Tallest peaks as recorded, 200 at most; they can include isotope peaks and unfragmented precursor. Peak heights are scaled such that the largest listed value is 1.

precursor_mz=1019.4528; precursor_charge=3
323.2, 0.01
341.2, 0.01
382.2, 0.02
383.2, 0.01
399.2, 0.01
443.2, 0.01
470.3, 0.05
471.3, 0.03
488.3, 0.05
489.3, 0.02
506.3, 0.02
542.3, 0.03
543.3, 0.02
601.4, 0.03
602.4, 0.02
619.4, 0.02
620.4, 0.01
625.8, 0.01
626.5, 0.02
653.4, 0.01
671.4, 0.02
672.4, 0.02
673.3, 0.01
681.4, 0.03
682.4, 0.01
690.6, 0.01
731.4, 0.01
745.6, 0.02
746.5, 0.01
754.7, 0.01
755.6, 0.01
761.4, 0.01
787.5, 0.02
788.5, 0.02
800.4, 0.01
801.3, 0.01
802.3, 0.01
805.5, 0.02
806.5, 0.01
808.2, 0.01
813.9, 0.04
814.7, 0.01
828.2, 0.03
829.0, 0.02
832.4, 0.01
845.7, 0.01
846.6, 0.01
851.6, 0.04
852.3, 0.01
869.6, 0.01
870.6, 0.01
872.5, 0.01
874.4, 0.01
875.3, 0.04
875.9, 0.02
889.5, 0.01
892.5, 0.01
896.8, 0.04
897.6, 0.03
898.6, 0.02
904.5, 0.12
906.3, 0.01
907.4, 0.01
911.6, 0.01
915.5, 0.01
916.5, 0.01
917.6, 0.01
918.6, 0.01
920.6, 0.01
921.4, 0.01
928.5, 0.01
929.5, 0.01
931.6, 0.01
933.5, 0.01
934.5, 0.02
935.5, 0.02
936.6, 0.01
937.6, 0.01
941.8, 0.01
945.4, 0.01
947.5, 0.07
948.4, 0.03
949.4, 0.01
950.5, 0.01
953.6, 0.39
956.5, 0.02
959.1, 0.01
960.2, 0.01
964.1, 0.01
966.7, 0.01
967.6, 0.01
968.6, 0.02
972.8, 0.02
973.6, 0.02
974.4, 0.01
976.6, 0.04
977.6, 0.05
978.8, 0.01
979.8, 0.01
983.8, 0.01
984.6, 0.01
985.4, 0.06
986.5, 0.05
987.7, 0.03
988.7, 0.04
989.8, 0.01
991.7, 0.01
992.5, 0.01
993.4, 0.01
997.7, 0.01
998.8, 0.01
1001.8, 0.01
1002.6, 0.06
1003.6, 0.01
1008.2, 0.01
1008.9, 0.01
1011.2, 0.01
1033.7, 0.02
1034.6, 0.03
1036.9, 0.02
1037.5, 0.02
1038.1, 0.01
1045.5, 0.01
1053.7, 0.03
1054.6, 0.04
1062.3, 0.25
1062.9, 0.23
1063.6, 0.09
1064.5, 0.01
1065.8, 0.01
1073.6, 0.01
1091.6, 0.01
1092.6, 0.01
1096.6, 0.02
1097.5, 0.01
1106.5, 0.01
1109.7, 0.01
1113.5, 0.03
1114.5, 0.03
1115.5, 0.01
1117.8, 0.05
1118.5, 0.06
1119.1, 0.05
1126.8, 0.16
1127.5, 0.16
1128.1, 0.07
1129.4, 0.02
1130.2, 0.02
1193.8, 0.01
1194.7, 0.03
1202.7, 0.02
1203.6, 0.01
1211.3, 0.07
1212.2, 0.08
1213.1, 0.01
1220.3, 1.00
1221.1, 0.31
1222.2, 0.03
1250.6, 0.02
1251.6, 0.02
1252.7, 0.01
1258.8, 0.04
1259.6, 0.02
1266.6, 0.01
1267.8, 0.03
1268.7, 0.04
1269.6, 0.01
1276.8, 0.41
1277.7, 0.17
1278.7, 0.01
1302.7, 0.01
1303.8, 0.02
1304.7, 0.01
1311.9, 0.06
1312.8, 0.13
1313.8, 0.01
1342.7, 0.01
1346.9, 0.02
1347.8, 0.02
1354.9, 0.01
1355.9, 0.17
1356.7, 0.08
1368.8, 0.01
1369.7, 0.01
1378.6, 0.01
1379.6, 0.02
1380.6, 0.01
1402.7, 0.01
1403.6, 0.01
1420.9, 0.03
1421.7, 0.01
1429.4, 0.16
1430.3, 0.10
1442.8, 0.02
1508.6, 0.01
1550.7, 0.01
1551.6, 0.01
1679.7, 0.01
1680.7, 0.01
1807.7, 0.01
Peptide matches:
* SIFSAIWEGNC[Carbamidomethyl]HFEQHQGQEEGYFR (0.99)
Formula: C136H186N38O42S | Precursor mass error: +1.9 ppm | Share of listed intensity explained: 10% | Backbone bonds with an ion: 8 of 24 | Order taken from the database: S1-W7, G9-N10, C11-H12, F13-H16, G18-E20, G22-R25
Assigned peaks: 1062.3 (y17 2+), 1126.8 (y18 2+), 985.4 (y8), 488.3 (b5-H2O), 976.6 (y15 2+), 542.3 (y4), 601.4 (b6-H2O), 828.2 (y13 2+), 1113.5 (y9), 489.3 (b5-H2O isotope), 805.5 (b7), 671.4 (y5), 806.5 (b7 isotope)

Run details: Sample details: run type: standard; material: synthetic tryptic peptide pool. Acquisition: CID on Orbitrap Fusion ETD. Fragment masses are of low resolution, good to about 0.5 m/z. The sample consists of synthetic peptides.